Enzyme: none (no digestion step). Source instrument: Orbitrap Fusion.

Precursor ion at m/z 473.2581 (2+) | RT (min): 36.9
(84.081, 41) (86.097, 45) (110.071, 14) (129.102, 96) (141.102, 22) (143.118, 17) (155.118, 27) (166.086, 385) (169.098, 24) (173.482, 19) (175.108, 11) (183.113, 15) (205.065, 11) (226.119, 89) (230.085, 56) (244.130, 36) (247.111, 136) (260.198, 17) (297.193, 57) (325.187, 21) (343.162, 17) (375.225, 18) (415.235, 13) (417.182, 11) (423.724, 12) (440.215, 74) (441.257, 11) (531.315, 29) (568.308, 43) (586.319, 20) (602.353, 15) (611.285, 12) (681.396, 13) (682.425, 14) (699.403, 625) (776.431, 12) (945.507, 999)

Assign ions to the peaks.
260.198 (y2+), 375.225 (y3+), 531.315 (y5+), 602.353 (y6+), 699.403 (y7+), 423.724 (y8++), 247.111 (b2+), 681.396 (y7-H2O+), 183.113 (b2-CH4SO+), 441.257 (precursor-CH4SO++), 945.507 (precursor+), 226.119 (internal PAG), 325.187 (internal PAGV), 343.162 (internal AGVD), 440.215 (internal PAGVD), 568.308 (internal PAGVDK), 84.081 (imm(K-NH3)), 86.097 (imm(L/I))

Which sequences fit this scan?
VM(ox)PAGVDKI
Probability: 0.99

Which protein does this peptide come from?
Nuclear pore complex protein Nup205 (NUP205, Q92621), residues 1858 to 1866.